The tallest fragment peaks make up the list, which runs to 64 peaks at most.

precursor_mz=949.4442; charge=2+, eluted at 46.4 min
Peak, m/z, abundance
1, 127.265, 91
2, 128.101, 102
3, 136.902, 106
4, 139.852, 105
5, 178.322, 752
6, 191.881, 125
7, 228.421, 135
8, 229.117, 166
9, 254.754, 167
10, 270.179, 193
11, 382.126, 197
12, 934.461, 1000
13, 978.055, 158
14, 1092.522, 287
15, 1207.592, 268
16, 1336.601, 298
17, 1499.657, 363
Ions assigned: internal VE (229.117); b3+ (270.179); y9+ (934.461); y11+ (1092.522); y13+ (1336.601); y14+ (1499.657)
Match: GLVEYEDGTPATTSQMAK, 90%
Chemical formula: C80H128N20O31S
Calculated mass: 1896.8775 Da
Mass error: -1.9 ppm
Share of listed intensity explained: 51%
Bonds covered: 5 of 17
Neutral mass: 1896.874 Da
Peptide ends: one end was not made by the enzyme
Residues whose order the peaks leave open: G1-V3, E6-D7, G8-T9, P10-K18

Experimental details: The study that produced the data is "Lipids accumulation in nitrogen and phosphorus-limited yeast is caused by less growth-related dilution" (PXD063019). The study's record names Yarrowia lipolytica and Rhodotorula toruloides. Recorded for this sample: strain: IFO0880; material: cells; method: label-free data-dependent acquisition, Orbitrap Fusion Lumos. Proteolytic enzyme: trypsin. Peptides were fragmented with HCD.